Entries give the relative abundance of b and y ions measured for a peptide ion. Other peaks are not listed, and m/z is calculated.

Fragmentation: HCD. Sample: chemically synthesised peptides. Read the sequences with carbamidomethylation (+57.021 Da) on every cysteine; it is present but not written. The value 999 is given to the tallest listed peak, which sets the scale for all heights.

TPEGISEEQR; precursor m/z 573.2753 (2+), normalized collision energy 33
175.119	71	y1
199.108	398	b2
303.178	206	y2
324.651	11	y5++
328.150	123	b3
381.193	8	y6++
385.172	147	b4
432.220	118	y3
474.225	14	y8++
498.256	63	b5
522.751	999	y9++
561.263	127	y4
585.288	9	b6
648.295	885	y5
714.330	10	b7
761.379	189	y6
818.400	931	y7
843.373	17	b8
947.443	647	y8
971.432	4	b9
1044.496	78	y9

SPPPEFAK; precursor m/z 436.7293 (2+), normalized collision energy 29
147.113	28	y1
185.092	228	b2
218.150	10	y2
282.145	22	b3
296.160	16	y5++
344.687	195	y6++
365.218	36	y3
393.213	188	y7++
494.261	19	y4
591.314	220	y5
655.309	1	b6
688.366	999	y6
726.346	1	b7
785.419	12	y7

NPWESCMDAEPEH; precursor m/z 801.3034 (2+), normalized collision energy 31
156.077	609	y1
212.103	67	b2
285.119	48	y2
382.172	999	y3
398.182	226	b3
511.215	60	y4
527.225	84	b4
582.252	109	y5
614.257	26	b5
695.756	22	y11++
697.279	118	y6
744.282	114	y12++
828.319	93	y7
988.350	97	y8
1020.355	22	b8
1075.382	310	y9
1091.392	14	b9
1204.425	258	y10
1220.435	15	b10
1390.504	110	y11

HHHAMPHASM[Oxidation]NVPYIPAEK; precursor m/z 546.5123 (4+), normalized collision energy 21
222.626	8	y4++
242.114	11	b4++
275.125	25	b2
279.168	7	y5++
307.634	11	b5++
385.164	31	b10+++
409.226	294	y7++
412.184	3	b3
423.178	294	b11+++
424.690	8	b7++
444.245	133	y4
456.201	246	b12+++
458.761	4	y8++
460.209	4	b8++
488.552	14	b13+++
503.725	5	b9++
557.329	24	y5
577.243	61	b10++
612.952	4	b16+++
614.262	8	b5
634.264	768	b11++
636.975	7	y17+++
683.798	249	b12++
720.393	46	y6
813.856	41	b14++
817.445	999	y7
870.398	8	b15++

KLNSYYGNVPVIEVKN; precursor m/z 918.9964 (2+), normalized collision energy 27
133.061	93	y1
242.186	88	b2
261.156	712	y2
356.229	98	b3
360.224	463	y3
443.261	88	b4
489.267	314	y4
520.264	140	b9++
568.790	118	b10++
602.351	163	y5
606.325	162	b5
618.325	194	b11++
674.867	105	b12++
739.388	291	b13++
769.388	240	b6
798.472	614	y7
1039.521	999	b9
1068.605	273	y10
1231.668	242	y11
1235.642	285	b11
1348.726	202	b12

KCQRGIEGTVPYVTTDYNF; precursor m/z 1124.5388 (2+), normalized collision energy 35
166.086	50	y1
280.129	192	y2
417.191	104	b3
515.759	109	b9++
565.293	306	b10++
573.293	74	b4
613.819	155	b11++
695.351	227	b12++
743.398	85	b6
744.885	170	b13++
795.409	48	b14++
872.441	300	b7
903.446	159	b16++
929.462	93	b8
1030.510	194	b9
1119.499	100	y9
1129.578	999	b10
1389.694	92	b12
1488.763	53	b13

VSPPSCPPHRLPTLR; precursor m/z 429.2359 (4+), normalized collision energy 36
175.119	376	y1
187.108	139	b2
288.203	35	y2
446.777	44	y7++
477.594	127	y12+++
486.303	111	y4
495.304	242	y8++
543.830	676	y9++
599.388	76	y5
623.846	305	y10++
667.362	999	y11++
715.888	848	y12++

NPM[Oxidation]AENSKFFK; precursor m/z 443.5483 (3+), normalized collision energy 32
147.113	662	y1
212.103	82	b2
221.128	20	y3++
285.176	49	y4++
294.181	541	y2
328.692	179	y5++
359.138	49	b3
385.713	240	y6++
430.175	33	b4
441.250	999	y3
450.235	259	y7++
485.753	983	y8++
569.345	243	y4
607.797	145	y10++
656.377	255	y5
770.420	345	y6
899.462	160	y7
970.499	111	y8